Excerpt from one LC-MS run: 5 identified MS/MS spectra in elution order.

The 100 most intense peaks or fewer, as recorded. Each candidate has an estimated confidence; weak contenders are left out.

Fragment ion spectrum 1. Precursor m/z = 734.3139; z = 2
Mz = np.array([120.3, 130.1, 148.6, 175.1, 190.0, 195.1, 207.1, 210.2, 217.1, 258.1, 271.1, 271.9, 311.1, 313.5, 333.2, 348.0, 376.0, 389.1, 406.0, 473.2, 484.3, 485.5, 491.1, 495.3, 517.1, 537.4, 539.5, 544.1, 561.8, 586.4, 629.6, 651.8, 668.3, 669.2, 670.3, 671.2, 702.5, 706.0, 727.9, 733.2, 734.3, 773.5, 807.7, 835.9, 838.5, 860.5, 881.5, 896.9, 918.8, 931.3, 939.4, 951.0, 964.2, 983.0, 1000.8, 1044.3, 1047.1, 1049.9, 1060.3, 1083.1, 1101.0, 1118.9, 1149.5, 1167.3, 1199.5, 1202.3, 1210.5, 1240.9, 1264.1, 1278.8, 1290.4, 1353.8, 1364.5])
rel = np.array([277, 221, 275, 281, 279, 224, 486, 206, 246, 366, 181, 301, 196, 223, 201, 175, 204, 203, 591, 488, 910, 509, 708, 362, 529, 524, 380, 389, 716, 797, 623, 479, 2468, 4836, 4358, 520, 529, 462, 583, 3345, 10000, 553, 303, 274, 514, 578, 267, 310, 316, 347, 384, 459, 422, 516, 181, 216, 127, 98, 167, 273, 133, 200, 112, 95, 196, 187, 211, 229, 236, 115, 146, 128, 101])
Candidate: (+42.01)-M(+15.99)DTMASPGKDNSR, 85%
Bonds covered: 7 of 12
Annotated peaks: 175.1 y1, 190.0 b1, 406.0 b3, 473.2 y4-H2O, 491.1 y4, 537.4 b4, 773.5 y7, 860.5 y8, 931.3 y9, 1278.8 y12

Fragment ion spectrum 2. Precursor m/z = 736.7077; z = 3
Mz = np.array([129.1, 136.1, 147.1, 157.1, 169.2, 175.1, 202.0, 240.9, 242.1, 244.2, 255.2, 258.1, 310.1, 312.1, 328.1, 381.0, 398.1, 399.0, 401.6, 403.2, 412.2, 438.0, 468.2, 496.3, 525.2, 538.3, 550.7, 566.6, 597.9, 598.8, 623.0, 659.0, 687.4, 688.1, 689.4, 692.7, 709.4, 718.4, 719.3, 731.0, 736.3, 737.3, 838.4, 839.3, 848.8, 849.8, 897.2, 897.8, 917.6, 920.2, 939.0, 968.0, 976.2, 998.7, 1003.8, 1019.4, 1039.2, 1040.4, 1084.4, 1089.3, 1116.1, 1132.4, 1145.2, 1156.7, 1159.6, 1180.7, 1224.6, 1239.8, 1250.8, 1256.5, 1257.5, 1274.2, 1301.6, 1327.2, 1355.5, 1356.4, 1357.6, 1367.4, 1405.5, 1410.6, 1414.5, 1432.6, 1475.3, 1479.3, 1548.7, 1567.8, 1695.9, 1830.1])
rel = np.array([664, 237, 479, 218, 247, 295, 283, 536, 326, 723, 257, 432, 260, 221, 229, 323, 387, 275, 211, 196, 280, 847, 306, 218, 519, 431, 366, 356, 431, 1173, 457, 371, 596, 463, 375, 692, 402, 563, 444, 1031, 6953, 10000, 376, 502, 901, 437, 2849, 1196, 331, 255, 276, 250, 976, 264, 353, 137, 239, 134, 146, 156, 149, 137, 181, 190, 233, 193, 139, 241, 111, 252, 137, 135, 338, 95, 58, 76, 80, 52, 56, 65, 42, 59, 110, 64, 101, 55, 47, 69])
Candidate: QESAPPVSRPPPAGPSQSGYAK, 99%
Bonds covered: 10 of 21
Annotated peaks: 129.1 y1-H2O, 136.1 imm. Y, 147.1 y1, 240.9 b2-NH3, 258.1 b2, 328.1 b3-NH3, 381.0 y3, 398.1 b4-H2O, 438.0 y4, 525.2 y5, 598.8 y18+++, 709.4 b7, 731.0 p-H2O+++, 848.8 y17++, 897.2 y18++, 976.2 y20++, 1159.6 y12, 1256.5 y13, 1257.5 y13 13C, 1695.9 y17

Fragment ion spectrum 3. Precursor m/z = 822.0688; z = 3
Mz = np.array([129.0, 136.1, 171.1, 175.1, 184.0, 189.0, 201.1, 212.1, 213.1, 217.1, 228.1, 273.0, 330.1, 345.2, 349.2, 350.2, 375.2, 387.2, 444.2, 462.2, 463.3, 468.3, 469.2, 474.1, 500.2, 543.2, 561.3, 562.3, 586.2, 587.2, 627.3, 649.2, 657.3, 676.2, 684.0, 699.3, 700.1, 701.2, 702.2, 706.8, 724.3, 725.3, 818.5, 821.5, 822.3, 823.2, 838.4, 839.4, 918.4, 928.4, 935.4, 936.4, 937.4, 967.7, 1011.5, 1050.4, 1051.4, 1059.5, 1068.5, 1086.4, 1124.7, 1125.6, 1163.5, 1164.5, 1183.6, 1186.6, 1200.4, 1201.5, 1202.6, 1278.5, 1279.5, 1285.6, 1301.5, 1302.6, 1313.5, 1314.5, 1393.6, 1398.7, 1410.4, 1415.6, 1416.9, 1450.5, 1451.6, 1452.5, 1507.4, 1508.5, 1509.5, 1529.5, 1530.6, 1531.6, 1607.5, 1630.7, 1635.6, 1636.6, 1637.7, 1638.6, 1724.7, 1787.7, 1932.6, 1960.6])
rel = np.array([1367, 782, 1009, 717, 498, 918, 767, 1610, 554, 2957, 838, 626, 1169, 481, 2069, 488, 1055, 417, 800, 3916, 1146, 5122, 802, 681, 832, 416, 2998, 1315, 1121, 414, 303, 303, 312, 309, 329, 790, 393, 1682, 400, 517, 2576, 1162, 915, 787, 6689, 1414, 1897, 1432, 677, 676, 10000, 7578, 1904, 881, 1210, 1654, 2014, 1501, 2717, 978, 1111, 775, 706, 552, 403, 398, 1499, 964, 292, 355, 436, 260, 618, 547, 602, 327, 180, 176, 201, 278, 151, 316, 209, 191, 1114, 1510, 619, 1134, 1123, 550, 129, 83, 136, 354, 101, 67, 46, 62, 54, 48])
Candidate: TDINSANLKGGDDLDPNYVLSSR, 99%
Bonds covered: 14 of 22
Annotated peaks: 136.1 imm. Y, 189.0 a2, 217.1 b2, 330.1 b3, 349.2 y3, 350.2 y3 13C, 444.2 b4 or y4-H2O, 462.2 y4, 463.3 y4 13C, 468.3 y8++, 561.3 y5, 562.3 y5 13C, 724.3 y6, 725.3 y6 13C, 818.5 y15++, 838.4 y7, 918.4 y8-NH3, 935.4 y8, 936.4 y8 13C, 967.7 y18++, 1050.4 y9, 1059.5 y20-NH3++ or y20-H2O++, 1124.7 y21++, 1163.5 y10, 1164.5 y10 13C, 1186.6 b12, 1278.5 y11, 1301.5 b13, 1302.6 b13 13C, 1393.6 y12, 1529.5 b15, 1530.6 b15 13C

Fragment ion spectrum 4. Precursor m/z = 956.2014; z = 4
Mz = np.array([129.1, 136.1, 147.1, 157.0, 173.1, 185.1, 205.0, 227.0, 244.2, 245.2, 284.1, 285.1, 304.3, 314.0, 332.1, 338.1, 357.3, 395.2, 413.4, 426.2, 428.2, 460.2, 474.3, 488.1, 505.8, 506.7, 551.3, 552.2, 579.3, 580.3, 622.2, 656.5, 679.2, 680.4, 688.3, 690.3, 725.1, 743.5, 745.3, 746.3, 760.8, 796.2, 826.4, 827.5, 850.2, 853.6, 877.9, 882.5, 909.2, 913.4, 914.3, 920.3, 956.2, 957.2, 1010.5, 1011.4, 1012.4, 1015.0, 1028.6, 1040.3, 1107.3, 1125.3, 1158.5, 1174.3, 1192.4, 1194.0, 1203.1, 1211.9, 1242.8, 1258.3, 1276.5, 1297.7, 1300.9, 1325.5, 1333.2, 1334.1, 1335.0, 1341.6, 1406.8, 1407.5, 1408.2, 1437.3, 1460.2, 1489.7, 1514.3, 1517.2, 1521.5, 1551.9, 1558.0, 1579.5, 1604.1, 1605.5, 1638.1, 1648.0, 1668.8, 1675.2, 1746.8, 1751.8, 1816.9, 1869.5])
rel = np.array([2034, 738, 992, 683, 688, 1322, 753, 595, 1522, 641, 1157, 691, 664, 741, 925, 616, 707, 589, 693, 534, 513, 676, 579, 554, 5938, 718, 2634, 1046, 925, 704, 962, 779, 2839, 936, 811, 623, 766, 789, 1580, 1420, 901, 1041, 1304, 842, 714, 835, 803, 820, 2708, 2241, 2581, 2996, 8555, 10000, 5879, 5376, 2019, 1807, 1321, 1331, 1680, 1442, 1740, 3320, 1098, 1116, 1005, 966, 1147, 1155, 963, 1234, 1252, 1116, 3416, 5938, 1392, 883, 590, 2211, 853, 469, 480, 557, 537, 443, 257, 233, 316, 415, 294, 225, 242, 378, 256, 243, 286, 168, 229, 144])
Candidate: GFVVRDAPWTTGSNEKAPDMSSSEDFPSFGAPVAHK, 98%
Bonds covered: 15 of 35
Annotated peaks: 129.1 y1-H2O, 147.1 y1, 205.0 b2, 284.1 y2, 505.8 y10++, 551.3 y5, 552.2 y5 13C, 579.3 y11++, 622.2 y6, 679.2 y7, 680.4 y7 13C, 688.3 b13++, 745.3 b7, 826.4 y8, 827.5 y8 13C, 909.2 b17++, 913.4 y9, 1010.5 y10, 1015.0 b19++, 1028.6 b9, 1158.5 b22-H2O++ or y22-H2O++, 1333.2 b25++, 1406.8 b26++, 1489.7 b28-H2O++, 1816.9 b17

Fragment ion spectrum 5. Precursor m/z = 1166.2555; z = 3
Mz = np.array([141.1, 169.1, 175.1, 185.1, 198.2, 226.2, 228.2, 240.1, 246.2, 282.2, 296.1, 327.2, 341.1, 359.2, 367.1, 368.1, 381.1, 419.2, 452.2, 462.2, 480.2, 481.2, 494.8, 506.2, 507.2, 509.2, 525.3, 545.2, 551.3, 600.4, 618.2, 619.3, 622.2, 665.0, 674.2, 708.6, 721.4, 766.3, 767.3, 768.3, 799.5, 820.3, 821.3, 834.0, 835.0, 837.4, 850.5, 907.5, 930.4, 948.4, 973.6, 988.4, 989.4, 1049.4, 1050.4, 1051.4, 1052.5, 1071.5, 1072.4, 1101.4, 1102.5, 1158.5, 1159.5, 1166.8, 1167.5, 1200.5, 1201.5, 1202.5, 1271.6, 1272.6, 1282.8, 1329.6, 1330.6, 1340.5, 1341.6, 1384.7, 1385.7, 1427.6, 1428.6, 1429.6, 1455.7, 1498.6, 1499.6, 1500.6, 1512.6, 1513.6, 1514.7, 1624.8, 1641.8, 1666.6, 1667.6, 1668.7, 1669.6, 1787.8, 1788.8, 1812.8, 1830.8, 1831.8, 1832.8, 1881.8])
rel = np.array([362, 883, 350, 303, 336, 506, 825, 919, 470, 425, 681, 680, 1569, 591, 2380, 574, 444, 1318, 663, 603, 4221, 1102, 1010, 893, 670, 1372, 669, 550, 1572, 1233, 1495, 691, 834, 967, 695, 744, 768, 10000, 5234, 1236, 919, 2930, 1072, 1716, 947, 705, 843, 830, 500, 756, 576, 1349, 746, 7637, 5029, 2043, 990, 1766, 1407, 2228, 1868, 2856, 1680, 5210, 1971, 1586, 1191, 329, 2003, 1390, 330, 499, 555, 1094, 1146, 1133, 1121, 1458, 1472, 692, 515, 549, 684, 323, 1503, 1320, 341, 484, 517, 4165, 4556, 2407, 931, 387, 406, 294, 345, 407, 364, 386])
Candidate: ASHALPQDPAIVQSSLGSAPAASYQPSVPYSPFR, 99%
Bonds covered: 19 of 33
Annotated peaks: 175.1 y1, 296.1 b3, 367.1 b4, 368.1 b4 13C, 419.2 y3, 452.2 a5, 462.2 b5-H2O, 480.2 b5, 481.2 b5 13C, 494.8 b10++, 506.2 y4, 525.3 y9++, 551.3 b11++, 665.0 b13++, 766.3 y6, 767.3 y6 13C, 820.3 b8, 821.3 b8 13C, 834.0 y15++, 837.4 b17++, 988.4 b10, 989.4 b10 13C, 1049.4 y9, 1050.4 y9 13C, 1101.4 b11, 1102.5 b11 13C, 1200.5 b12, 1201.5 b12 13C, 1340.5 y11, 1341.6 y11 13C, 1427.6 y12, 1428.6 y12 13C, 1498.6 y13, 1666.6 y15, 1667.6 y15 13C, 1812.8 b19-H2O, 1830.8 b19, 1831.8 b19 13C, 1881.8 y18

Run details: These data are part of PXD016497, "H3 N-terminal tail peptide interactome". The origin of the sample is Xenopus laevis. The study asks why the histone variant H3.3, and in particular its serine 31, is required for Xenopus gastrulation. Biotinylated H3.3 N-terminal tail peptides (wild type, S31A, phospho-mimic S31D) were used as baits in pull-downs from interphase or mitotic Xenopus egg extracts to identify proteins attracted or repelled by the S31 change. Recorded for this sample: material: egg extract; extract: biotinylated H3.3 N-terminal tail peptide pull-down, streptavidin beads. Protease for the digest: trypsin. Instrument used: Orbitrap Fusion. Fragmentation used: HCD. Expect fragment mass errors of up to 0.5 m/z.